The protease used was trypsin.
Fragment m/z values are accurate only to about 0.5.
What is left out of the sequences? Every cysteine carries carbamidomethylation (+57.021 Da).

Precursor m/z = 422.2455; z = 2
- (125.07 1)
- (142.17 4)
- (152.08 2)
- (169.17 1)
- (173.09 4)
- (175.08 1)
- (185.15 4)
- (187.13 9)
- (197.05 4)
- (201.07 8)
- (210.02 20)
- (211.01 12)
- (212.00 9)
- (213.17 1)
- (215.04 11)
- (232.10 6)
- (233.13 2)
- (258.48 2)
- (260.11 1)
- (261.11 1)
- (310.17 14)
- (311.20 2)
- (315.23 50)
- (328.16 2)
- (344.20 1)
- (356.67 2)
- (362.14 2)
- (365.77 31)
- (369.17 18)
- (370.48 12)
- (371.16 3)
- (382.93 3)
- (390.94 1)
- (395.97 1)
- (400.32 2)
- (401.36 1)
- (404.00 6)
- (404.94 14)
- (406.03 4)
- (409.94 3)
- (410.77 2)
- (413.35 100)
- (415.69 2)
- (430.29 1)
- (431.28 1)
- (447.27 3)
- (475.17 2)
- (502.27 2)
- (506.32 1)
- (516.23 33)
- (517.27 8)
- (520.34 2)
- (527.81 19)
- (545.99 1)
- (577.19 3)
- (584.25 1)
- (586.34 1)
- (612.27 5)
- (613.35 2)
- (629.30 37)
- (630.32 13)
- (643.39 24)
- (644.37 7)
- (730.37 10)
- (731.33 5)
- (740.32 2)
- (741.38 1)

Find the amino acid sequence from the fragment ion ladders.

Since the precursor at m/z 422.2455 has charge 2+, its neutral mass is 842.476 Da.

y series, C-terminal end first, starting from the mass of water plus a proton (19.018):
y2 232.10: +213.08 = a gap that fits G + R, or N + V (order open)
y3 369.17: +137.07 = H
y4 516.23: +147.06 = F
y5 629.30: +113.07 = L/I
y6 730.37: +101.07 = T
The whole peptide (MH+) lies 113.11 above the last y ion, matching L/I

Result: LTLFH[213.08], incomplete where a mass is shown. Read L as L or I.

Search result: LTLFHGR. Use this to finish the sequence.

- GR: calculated 213.123, observed 213.08
The whole peptide comes to 842.476 Da, against 842.476 measured.

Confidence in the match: 99%
Ions assigned:
187.13	a2
197.05	b2-H2O
215.04	b2 or y2-NH3
232.10	y2
310.17	b3-H2O
315.23	y5++
365.77	y6++
369.17	y3
413.35	precursor-H2O++
447.27	a4
475.17	b4
516.23	y4
517.27	y4 M+1
629.30	y5
630.32	y5 M+1
730.37	y6
731.33	y6 M+1